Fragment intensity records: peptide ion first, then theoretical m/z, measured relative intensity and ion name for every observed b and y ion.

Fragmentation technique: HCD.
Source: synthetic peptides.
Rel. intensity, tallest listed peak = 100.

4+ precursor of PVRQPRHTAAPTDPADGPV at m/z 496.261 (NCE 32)
215.139, 37 [y2]
272.160, 8 [y3]
324.854, 2 [b8(3+)]
348.533, 4 [b9(3+)]
353.230, 2 [b3]
372.212, 4 [b10(3+)]
387.187, 2 [y4]
436.254, 3 [b7(2+)]
476.588, 23 [b13(3+)]
486.778, 4 [b8(2+)]
508.939, 4 [b14(3+)]
522.297, 19 [b9(2+)]
532.618, 1 [b15(3+)]
555.277, 9 [y6]
557.815, 94 [b10(2+)]
570.961, 1 [b16(3+)]
589.968, 3 [b17(3+)]
656.865, 10 [b12(2+)]
714.379, 100 [b13(2+)]
798.424, 2 [b15(2+)]

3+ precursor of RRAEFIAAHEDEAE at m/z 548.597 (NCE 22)
148.060, 91 [y1]
219.098, 55 [y2]
257.148, 9 [b4(2+)]
348.140, 18 [y3]
422.743, 9 [b7(2+)]
458.262, 27 [b8(2+)]
526.791, 91 [b9(2+)]
591.312, 55 [b10(2+)]
592.210, 9 [y5]
648.826, 82 [b11(2+)]
713.347, 91 [b12(2+)]
748.866, 100 [b13(2+)]

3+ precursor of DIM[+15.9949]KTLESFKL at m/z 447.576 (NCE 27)
132.102, 13 [y1]
229.118, 17 [b2]
247.652, 4 [y4(2+)]
260.197, 21 [y2]
303.152, 3 [b5(2+)]
376.154, 4 [b3]
407.265, 8 [y3]
483.287, 10 [y8(2+)]
494.297, 31 [y4]
504.249, 4 [b4]
556.805, 100 [y9(2+)]
605.296, 15 [b5]
613.347, 3 [y10(2+)]
623.340, 30 [y5]
718.380, 4 [b6]
736.424, 6 [y6]
837.472, 8 [y7]

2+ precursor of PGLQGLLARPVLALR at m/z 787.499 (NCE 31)
155.081, 19 [b2]
175.119, 100 [y1]
268.166, 18 [b3]
288.203, 7 [y2]
359.240, 6 [y3]
396.224, 16 [b4]
453.246, 9 [b5]
472.324, 3 [y4]
551.840, 4 [b11(2+)]
566.330, 13 [b6]
589.890, 5 [y11(2+)]
608.382, 8 [b12(2+)]
643.901, 18 [b13(2+)]
653.919, 4 [y12(2+)]
668.445, 34 [y6]
679.414, 9 [b7]
700.443, 8 [b14(2+)]
710.462, 3 [y13(2+)]
738.972, 4 [y14(2+)]
750.451, 5 [b8]
824.547, 3 [y7]
906.552, 14 [b9]
1102.673, 3 [b11]
1215.757, 6 [b12]
1286.794, 9 [b13]
1399.878, 35 [b14]
1419.916, 3 [y13]

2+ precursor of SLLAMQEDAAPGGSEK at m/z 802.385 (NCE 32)
147.113, 1 [y1]
201.123, 34 [b2]
276.155, 1 [y2]
314.207, 32 [b3]
363.187, 3 [y3]
385.245, 16 [b4]
420.209, 4 [y4]
477.230, 5 [y5]
516.285, 2 [b5]
574.283, 100 [y6]
645.320, 16 [y7]
716.357, 13 [y8]
831.384, 15 [y9]
960.427, 20 [y10]
1088.485, 12 [y11]
1219.526, 15 [y12]
1290.563, 12 [y13]
1403.647, 2 [y14]

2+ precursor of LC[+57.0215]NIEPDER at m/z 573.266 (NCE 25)
175.119, 2 [y1]
274.122, 57 [b2]
304.162, 20 [y2]
388.165, 29 [b3]
419.188, 2 [y3]
436.709, 1 [y7(2+)]
501.249, 15 [b4]
516.241, 61 [y4]
516.724, 31 [y8(2+)]
630.292, 11 [b5]
645.284, 59 [y5]
758.368, 26 [y6]
842.371, 2 [b7]
872.411, 100 [y7]
1032.442, 7 [y8]

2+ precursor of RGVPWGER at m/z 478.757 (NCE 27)
175.119, 100 [y1]
214.130, 3 [b2]
313.198, 36 [b3]
322.661, 8 [y5(2+)]
361.183, 4 [y3]
410.251, 4 [b4]
547.262, 2 [y4]
596.330, 32 [b5]
644.315, 49 [y5]
653.352, 27 [b6]
743.383, 9 [y6]
782.394, 80 [b7]
800.405, 56 [y7]

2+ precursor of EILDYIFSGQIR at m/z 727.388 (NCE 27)
175.119, 9 [y1]
243.134, 35 [b2]
288.203, 6 [y2]
356.218, 5 [b3]
471.245, 13 [b4]
473.283, 18 [y4]
560.315, 34 [y5]
606.325, 9 [y10(2+)]
634.308, 12 [b5]
707.383, 100 [y6]
747.392, 7 [b6]
820.468, 61 [y7]
983.531, 31 [y8]
1098.558, 43 [y9]
1211.642, 28 [y10]

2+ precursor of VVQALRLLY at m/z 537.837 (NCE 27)
182.081, 51 [y1]
199.144, 38 [b2]
295.165, 21 [y2]
327.203, 16 [b3]
334.216, 9 [b6(2+)]
390.758, 7 [b7(2+)]
398.240, 6 [b4]
438.769, 16 [y7(2+)]
447.300, 4 [b8(2+)]
488.303, 6 [y8(2+)]
564.350, 11 [y4]
667.425, 7 [b6]
677.434, 27 [y5]
748.472, 59 [y6]
780.509, 26 [b7]
876.530, 100 [y7]
893.593, 17 [b8]
975.599, 7 [y8]

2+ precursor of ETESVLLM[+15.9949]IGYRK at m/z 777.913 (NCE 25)
147.113, 7 [y1]
231.098, 12 [b2]
303.214, 12 [y2]
360.140, 9 [b3]
447.172, 12 [b4]
466.277, 9 [y3]
505.297, 9 [y8(2+)]
523.299, 47 [y4]
546.241, 16 [b5]
554.831, 9 [y9(2+)]
598.347, 33 [y10(2+)]
636.383, 37 [y5]
659.325, 16 [b6]
662.868, 35 [y11(2+)]
713.392, 26 [y12(2+)]
772.409, 12 [b7]
783.418, 56 [y6]
896.502, 70 [y7]
919.444, 7 [b8]
1009.586, 100 [y8]
1032.528, 5 [b9]
1089.550, 5 [b10]
1108.655, 19 [y9]
1195.687, 21 [y10]
1324.729, 14 [y11]
1408.714, 5 [b12]